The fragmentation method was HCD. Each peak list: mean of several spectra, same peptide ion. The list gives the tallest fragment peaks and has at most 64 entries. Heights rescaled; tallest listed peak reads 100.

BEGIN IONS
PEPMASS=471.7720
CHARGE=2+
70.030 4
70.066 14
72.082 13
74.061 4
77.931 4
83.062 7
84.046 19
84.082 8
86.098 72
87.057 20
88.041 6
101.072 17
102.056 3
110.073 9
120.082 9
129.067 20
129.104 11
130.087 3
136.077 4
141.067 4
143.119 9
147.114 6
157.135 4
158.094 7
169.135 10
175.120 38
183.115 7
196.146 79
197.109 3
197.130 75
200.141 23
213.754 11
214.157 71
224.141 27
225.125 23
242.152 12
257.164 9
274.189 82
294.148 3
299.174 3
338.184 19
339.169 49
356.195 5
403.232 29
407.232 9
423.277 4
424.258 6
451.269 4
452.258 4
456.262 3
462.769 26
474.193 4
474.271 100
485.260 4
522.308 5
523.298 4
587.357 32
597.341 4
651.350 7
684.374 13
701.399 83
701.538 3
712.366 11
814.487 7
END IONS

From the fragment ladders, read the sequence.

The 2+ precursor at m/z 471.7720 corresponds to a neutral mass of 941.529 Da.

For the y series, read from the C-terminus and start from water plus a proton (19.018):
y1 175.120: +156.102 = R
y2 274.189: +99.069 = V
y3 403.232: +129.043 = E
y4 474.271: +71.039 = A
y5 587.357: +113.086 = L/I
y6 701.399: +114.042 = N
y7 814.487: +113.088 = L/I
Taking the last y ion from MH+ leaves 128.05 = Q

b ladder (N-terminus first), start = proton (1.007):
b2 242.152: +241.145 = a gap, perhaps L/I + Q
b3 356.195: +114.043 = N

It matches QINIAEVR, which is 941.529 Da by calculation. Note that the steps do not separate L from I.

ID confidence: 99%
Peak labels: 72.082 [imm(V)], 84.046 [imm(E-H2O)], 86.098 [imm(L/I)], 87.057 [imm(N)], 101.072 [a(1)], 102.056 [imm(E)], 158.094 [y(1)-NH3], 175.120 [y(1)], 214.157 [a(2)], 224.141 [b(2)-H2O], 225.125 [b(2)-NH3], 242.152 [b(2)], 257.164 [y(2)-NH3], 274.189 [y(2)], 299.174 [int. NIA], 338.184 [b(3)-H2O], 339.169 [b(3)-NH3], 356.195 [b(3)], 403.232 [y(3)], 451.269 [b(4)-H2O], 452.258 [b(4)-NH3], 456.262 [y(4)-H2O], 462.769 [parent-H2O²⁺], 474.271 [y(4)], 522.308 [b(5)-H2O], 587.357 [y(5)], 651.350 [b(6)-H2O], 684.374 [y(6)-NH3], 701.399 [y(6)], 814.487 [y(7)]